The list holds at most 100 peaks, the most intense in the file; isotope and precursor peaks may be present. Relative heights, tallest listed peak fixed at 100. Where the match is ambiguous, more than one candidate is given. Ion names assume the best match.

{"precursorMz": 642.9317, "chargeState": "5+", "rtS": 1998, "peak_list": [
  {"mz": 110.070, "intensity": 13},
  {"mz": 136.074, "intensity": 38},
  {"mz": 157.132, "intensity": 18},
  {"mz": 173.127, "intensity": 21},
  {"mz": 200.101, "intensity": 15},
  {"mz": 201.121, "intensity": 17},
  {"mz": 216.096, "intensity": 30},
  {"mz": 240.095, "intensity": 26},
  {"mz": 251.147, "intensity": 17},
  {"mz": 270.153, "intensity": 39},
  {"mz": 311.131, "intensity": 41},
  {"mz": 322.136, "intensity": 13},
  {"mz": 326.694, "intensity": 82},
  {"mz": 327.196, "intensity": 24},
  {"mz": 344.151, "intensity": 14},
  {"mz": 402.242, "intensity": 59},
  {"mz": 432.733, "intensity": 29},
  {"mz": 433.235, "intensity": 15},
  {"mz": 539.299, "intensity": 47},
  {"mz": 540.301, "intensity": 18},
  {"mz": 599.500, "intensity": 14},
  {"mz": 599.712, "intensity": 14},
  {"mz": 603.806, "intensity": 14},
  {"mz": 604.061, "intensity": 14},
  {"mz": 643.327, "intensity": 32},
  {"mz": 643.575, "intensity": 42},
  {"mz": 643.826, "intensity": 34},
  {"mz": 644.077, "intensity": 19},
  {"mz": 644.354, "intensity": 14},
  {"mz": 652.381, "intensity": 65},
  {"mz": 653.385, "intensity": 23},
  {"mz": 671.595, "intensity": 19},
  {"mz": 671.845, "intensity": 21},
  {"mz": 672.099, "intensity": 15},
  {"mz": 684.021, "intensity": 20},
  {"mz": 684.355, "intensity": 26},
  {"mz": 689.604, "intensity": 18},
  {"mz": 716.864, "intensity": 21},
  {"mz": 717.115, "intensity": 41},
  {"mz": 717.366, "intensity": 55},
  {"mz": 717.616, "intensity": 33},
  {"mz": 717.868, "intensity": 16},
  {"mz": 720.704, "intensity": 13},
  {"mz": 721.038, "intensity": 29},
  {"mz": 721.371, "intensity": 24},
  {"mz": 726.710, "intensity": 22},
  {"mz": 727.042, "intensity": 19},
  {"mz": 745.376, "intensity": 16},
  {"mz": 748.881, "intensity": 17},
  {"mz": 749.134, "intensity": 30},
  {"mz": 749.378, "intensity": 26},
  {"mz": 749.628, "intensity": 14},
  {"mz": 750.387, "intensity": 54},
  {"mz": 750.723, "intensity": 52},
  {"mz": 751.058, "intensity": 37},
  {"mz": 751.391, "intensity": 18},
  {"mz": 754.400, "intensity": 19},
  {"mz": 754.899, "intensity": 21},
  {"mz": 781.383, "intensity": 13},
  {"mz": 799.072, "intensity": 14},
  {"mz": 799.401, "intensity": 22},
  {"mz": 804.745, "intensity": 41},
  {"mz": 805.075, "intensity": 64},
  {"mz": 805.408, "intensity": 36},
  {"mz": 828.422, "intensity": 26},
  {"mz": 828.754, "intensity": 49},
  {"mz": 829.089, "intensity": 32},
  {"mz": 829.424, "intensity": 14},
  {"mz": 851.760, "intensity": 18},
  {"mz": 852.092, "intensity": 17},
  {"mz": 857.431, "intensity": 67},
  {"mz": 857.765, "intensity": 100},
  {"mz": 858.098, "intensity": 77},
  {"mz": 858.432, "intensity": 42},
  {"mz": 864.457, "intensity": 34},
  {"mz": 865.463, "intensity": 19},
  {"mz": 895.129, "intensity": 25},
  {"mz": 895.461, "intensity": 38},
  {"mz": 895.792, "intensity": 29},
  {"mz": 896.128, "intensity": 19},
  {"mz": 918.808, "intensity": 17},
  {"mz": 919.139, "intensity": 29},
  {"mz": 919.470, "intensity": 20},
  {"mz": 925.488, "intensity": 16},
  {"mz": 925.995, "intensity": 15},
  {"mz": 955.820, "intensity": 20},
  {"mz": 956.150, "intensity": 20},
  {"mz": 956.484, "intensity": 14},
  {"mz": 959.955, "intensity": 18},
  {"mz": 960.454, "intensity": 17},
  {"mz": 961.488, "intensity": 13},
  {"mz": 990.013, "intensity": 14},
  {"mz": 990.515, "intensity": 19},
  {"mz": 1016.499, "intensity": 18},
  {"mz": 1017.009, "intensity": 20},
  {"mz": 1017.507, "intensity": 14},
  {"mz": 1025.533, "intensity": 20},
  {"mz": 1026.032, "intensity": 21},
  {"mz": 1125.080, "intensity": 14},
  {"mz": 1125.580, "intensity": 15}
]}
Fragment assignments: {"402.24": "y3", "539.30": "y4", "270.15": "y4²⁺", "652.38": "y5", "326.69": "y5²⁺", "864.46": "y7", "432.73": "y7²⁺", "754.40": "y13²⁺", "925.49": "y16²⁺", "990.01": "y17²⁺", "1025.53": "y18²⁺", "684.02": "y18³⁺", "726.71": "y19³⁺", "1125.08": "y20²⁺", "750.39": "y20³⁺", "804.75": "y21³⁺", "828.42": "y22³⁺", "857.43": "y23³⁺", "895.13": "y24³⁺", "918.81": "y25³⁺", "961.49": "y26³⁺", "201.12": "b2", "745.38": "b14²⁺", "1016.50": "b10-NH3", "173.13": "a2", "200.10": "int QA", "216.10": "int SQ", "251.15": "int LH", "322.14": "int SAY", "344.15": "int SQQ", "110.07": "imm H", "136.07": "imm Y", "327.20": "y5²⁺ M+1", "433.24": "y7²⁺ M+1", "540.30": "y4 M+1", "653.39": "y5 M+1", "684.36": "y18³⁺ M+1", "727.04": "y19³⁺ M+1", "750.72": "y20³⁺ M+1", "751.06": "y20³⁺ M+2", "751.39": "y20³⁺ M+3", "754.90": "y13²⁺ M+1", "805.08": "y21³⁺ M+1", "805.41": "y21³⁺ M+2", "828.75": "y22³⁺ M+1", "829.09": "y22³⁺ M+2", "829.42": "y22³⁺ M+3", "857.77": "y23³⁺ M+1", "858.10": "y23³⁺ M+2", "858.43": "y23³⁺ M+3", "865.46": "y7 M+1", "895.46": "y24³⁺ M+1", "895.79": "y24³⁺ M+2", "896.13": "y24³⁺ M+3", "919.14": "y25³⁺ M+1", "919.47": "y25³⁺ M+2", "926.00": "y16²⁺ M+1", "990.52": "y17²⁺ M+1", "1017.51": "b10-NH3 M+1", "1026.03": "y18²⁺ M+1", "1125.58": "y20²⁺ M+1"}
Candidate: ISQQALSAYAQAEKVDRKASSNPDLHLNR
Reliability: almost certain, 99%
Mods: none; Chemical formula: C136H224N44O46; Monoisotopic mass: 3209.6541 Da; Error: -10.0 ppm; Explained intensity: 68%; Bond coverage: 18 of 28; Protein match: Tetratricopeptide repeat protein 5 (TTC5, Q8N0Z6); Position in protein: 202-230; Organism: Homo sapiens; Observed mass: 3209.622 Da; Order not shown by the fragments: I1-S2, V15-D16, R17-N22, P23-D24, L27-R29

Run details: The sample was prepared from Homo sapiens. Peptides were produced with trypsin as the protease. Frag. method: HCD.